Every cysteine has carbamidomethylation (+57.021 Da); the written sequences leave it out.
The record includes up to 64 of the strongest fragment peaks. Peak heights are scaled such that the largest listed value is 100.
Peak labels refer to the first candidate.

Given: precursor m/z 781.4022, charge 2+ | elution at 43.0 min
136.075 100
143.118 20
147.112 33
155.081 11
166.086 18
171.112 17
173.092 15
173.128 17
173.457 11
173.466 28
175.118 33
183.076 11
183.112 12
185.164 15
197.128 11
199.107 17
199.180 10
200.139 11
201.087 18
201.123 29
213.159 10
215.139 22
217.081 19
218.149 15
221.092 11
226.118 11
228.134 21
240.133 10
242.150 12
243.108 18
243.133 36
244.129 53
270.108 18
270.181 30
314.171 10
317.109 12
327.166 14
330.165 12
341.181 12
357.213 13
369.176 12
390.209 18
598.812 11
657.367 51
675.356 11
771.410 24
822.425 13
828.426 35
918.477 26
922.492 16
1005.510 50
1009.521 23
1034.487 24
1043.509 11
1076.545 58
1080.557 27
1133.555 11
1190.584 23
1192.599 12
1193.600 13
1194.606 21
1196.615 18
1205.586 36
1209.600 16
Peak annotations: 175.118 is y1 | 390.209 is y3 | 657.367 is y6 | 771.410 is y7 | 918.477 is y8 | 1005.510 is y9 | 1076.545 is y10 | 1205.586 is y11 | 244.129 is b3 | 357.213 is b4 | 226.118 is b3-H2O | 270.181 is internal-GVL | 314.171 is internal-LEA
Best hit: SGVLEASFNPAVTNR (99%)
Elemental formula: C67H108N20O23
Monoisotopic mass: 1560.7896 Da
Error: +0.1 ppm
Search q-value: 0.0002
Observed mass: 1560.790 Da
Order taken from the database: S1-V3, P10-V12, T13-N14

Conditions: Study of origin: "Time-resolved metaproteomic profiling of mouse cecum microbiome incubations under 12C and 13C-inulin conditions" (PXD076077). Mouse cecal microbial communities were incubated anaerobically in diluted medium with inulin, either unlabeled or uniformly 13C-labeled, to trace substrate assimilation into proteins by proteomic stable isotope probing. Samples were taken over a 24-hour time course (0–24 h) with biological replicates and analysed by label-free metaproteomics. Digestion enzyme: trypsin. Data were collected with HCD fragmentation on Orbitrap Fusion.